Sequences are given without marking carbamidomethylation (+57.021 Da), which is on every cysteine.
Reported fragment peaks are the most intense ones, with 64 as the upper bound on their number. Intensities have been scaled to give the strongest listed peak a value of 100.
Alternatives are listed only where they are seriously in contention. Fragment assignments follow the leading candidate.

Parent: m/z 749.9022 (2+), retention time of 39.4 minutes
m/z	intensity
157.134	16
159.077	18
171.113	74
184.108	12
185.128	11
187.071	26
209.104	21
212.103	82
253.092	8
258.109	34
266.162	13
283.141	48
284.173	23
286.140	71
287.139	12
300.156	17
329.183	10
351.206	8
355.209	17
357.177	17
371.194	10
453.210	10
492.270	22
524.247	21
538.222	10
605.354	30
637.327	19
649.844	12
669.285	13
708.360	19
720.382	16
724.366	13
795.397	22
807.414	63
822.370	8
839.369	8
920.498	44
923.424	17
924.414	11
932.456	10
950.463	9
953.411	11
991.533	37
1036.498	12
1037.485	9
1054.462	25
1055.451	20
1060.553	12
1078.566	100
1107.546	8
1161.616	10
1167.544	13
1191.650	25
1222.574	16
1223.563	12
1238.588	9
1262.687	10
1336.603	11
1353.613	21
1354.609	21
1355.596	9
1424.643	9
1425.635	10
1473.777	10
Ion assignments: {"1161.62": "y11", "649.84": "y12²⁺", "453.21": "b4", "524.25": "b5", "637.33": "b6", "708.36": "b7"}
Possible peptides:
1. SLHDALAVLAETMK (fairly high, 90%)
Chemical formula: C65H111N17O21S | Error: +2.5 ppm | Backbone bonds with an ion: 6 of 13
Probable second peptide in the scan: VADALTNAVAHVDDMPNALSALSDLHAHK [z=4] - b2 171.11, y2 284.17, b3 286.14, y3 355.21, b4 357.18, y4 492.27, y5 605.35, y6 720.38, y7 807.41, y8 920.50, y9 991.53, y10 1078.57, y11 1191.65, y12 1262.69, y14 1473.78

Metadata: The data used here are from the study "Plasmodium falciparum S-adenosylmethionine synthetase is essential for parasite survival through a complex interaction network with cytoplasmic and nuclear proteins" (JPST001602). Conditions of this sample: organism: Plasmodium falciparum; strain: NF54; extract: streptavidin pull-down of biotinylated proteins; method: nanoLC-MS/MS Orbitrap Exploris 480 DDA positive mode. The digest was prepared with trypsin. Ion dissociation was performed by HCD.